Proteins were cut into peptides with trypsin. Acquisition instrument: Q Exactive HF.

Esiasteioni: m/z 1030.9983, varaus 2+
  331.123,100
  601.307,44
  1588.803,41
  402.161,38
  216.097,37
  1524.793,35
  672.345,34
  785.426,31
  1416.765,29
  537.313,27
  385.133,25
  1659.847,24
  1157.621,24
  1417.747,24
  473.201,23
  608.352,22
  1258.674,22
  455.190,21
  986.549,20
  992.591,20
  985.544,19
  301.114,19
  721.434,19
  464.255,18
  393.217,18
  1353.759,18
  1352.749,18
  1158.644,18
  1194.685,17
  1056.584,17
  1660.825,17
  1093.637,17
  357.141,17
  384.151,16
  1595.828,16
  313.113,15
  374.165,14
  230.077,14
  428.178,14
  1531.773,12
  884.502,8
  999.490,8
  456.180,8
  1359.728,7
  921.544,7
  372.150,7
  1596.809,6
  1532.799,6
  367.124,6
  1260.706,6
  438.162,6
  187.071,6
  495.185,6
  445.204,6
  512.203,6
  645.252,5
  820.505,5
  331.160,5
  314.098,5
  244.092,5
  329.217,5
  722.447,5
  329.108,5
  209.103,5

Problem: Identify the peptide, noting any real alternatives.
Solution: TNDAAGDGTTTATVLAHAM(ox)VK 99%

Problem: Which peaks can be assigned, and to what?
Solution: 331.12 = b3, 601.31 = y5, 1588.80 = y16, 402.16 = b4, 216.10 = b2, 1524.79 = y16-CH4SO, 672.35 = y6, 785.43 = y7, 1416.77 = y14, 537.31 = y5-CH4SO, 385.13 = b4-NH3, 1659.85 = y17, 1157.62 = y11, 473.20 = b5, 608.35 = y6-CH4SO, 1258.67 = y12, 455.19 = b5-H2O, 986.55 = y9 iso1, 992.59 = y10-CH4SO, 985.54 = y9, 301.11 = int. NDA, 721.43 = y7-CH4SO, 464.26 = y4, 393.22 = y3, 1353.76 = y14-CH4SO iso1, 1352.75 = y14-CH4SO, 1194.69 = y12-CH4SO, 1056.58 = y10, 1093.64 = y11-CH4SO, 384.15 = b4-H2O, 1595.83 = y17-CH4SO, 313.11 = b3-H2O, 374.17 = a4, 230.08 = int. ND, 1531.77 = y15, 884.50 = y8, 456.18 = b5-NH3, 1359.73 = y13, 921.54 = y9-CH4SO, 372.15 = int. NDAA, 187.07 = int. DA, 445.20 = a5, 512.20 = b6-H2O, 645.25 = b7, 820.51 = y8-CH4SO, 314.10 = b3-NH3, 244.09 = int. AGD, 329.22 = y3-CH4SO, 209.10 = int. AH

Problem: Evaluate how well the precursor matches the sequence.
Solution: Using the theoretical m/z of 1030.9995, one obtains an error of -1.2 ppm.

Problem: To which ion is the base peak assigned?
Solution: m/z 331.123 is labelled b3, which refers to the first 3 residues (TND), charge 1+.